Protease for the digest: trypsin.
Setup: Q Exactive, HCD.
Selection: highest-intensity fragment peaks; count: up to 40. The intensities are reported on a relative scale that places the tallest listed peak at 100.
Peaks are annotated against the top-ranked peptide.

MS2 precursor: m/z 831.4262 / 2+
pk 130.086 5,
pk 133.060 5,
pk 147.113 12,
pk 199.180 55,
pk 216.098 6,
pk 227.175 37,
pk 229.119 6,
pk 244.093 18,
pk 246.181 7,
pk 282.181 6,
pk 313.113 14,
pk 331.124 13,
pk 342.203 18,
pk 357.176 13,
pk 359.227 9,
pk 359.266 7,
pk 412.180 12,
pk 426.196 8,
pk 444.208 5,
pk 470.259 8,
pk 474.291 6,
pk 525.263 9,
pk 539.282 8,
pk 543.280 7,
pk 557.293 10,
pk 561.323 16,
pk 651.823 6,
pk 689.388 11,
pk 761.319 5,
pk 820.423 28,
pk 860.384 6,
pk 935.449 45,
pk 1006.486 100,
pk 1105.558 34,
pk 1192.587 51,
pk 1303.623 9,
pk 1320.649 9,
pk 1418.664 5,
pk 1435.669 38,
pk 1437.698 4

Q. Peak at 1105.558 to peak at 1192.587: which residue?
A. Spacing 87.029 -> serine (S), residue mass 87.032.

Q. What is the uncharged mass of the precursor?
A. From (m/z − 1.00728) × 2 we get 1660.838 Da.

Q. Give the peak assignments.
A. 147.113 -> y1, 246.181 -> y2, 359.266 -> y3, 474.291 -> y4, 820.423 -> y7, 935.449 -> y8, 1006.486 -> y9, 1105.558 -> y10, 1192.587 -> y11, 1320.649 -> y12, 1435.669 -> y13, 227.175 -> b2, 342.203 -> b3, 470.259 -> b4, 557.293 -> b5, 130.086 -> y1-NH3, 651.823 -> y12-H2O^2+, 539.282 -> b5-H2O, 199.180 -> a2, 216.098 -> internal QS, 229.119 -> internal LD, 244.093 -> internal DQ, 313.113 -> internal DQS-H2O, 331.124 -> internal DQS, 357.176 -> internal LDQ, 444.208 -> internal LDQS

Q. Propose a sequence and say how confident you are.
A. ILDQSVADM[Oxidation]QADLVK (prob. 99%)